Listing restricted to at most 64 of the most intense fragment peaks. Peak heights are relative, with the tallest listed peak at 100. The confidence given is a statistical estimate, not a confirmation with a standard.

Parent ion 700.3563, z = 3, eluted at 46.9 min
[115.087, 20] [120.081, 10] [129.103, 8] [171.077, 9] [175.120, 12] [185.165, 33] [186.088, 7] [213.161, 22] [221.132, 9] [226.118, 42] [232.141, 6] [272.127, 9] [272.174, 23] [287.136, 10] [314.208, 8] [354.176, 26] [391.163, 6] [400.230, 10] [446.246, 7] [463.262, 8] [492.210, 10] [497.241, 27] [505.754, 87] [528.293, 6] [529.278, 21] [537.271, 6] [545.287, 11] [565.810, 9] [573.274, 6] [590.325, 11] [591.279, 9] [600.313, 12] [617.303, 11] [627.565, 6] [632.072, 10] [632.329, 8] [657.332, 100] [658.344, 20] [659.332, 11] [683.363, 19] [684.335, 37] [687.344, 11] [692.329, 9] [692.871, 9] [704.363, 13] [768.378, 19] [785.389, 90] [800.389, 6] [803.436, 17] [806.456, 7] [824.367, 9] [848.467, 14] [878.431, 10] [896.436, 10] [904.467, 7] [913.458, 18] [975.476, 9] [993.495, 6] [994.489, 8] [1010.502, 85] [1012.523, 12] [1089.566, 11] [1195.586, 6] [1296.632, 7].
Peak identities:
mz,ion
120.081,immonium F
175.120,y1+
185.165,a2+
186.088,internal GQ
213.161,b2+
226.118,internal QP
272.174,y2+
287.136,internal TGQ
314.208,b3+
354.176,internal QPQ
391.163,internal FEN
400.230,y3+
492.210,internal TFEN
497.241,y9-NH3++
505.754,y9++
529.278,y4+
590.325,b5+
600.313,y5+
657.332,y6+
687.344,b6-NH3+
704.363,b6+
768.378,y7-NH3+
785.389,y7+
803.436,b7+
896.436,y8-NH3+
904.467,b8+
913.458,y8+
993.495,y18++
1010.502,y9+
1089.566,b10+
1195.586,y11+
1296.632,y12+
Plausible peptides:
  LVTFENVTGQPQQGAEQPR	confident
Modifications: none | Molecular formula: C90H143N27O31 | Calculated mass: 2098.0443 Da | Bonds covered: 16 of 18 | From protein: Protein transport protein Sec31A (Sec31a, Q9Z2Q1) | Protein positions: 404-422 | Protein's organism: Rattus norvegicus | Residues whose order the peaks leave open: F4-E5, G9-Q10

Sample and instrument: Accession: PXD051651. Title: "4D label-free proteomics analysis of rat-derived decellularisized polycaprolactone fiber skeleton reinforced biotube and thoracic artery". The sample analysed here came from Rattus norvegicus. Conditions of this sample: material: decellularized polycaprolactone fiber reinforced biotube. Enzyme used for proteolysis: trypsin. Instrument used: Orbitrap Fusion. Fragmentation used: HCD.